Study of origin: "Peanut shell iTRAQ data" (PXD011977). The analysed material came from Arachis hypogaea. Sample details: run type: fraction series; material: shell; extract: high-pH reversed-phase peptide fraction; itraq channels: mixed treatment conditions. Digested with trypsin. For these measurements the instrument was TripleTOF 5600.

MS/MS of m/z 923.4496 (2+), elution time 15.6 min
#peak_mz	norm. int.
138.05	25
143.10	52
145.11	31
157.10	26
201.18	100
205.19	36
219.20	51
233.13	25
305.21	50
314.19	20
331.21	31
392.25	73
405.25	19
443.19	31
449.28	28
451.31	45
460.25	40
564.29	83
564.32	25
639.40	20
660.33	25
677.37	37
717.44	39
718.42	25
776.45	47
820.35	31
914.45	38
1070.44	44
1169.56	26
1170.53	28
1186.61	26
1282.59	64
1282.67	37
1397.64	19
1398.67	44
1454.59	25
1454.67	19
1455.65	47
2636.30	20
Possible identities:
* [iTRAQ8plex]-SGDLVSYC[Carbamidomethyl]AEEGVR	very high
PTMs: an iTRAQ 8-plex tag on the N-terminus and carbamidomethylation on C8 | Elemental formula: C70[13C]7H124N21[15N]O28S | Bond coverage: 9 of 13 | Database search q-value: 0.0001 | Precursor neutral mass: 1844.885 Da | Stretches of unproven order: S6-Y7, A9-E10, G12-R14
Identified fragments:
331.21  y3
460.25  y4
660.33  y6
820.35  y7
1070.44  y9
1282.59  y11
1397.64  y12
1454.67  y13
392.25  b1
564.29  b3
677.37  b4
776.45  b5
314.19  y3-NH3
914.45  precursor-H2O²⁺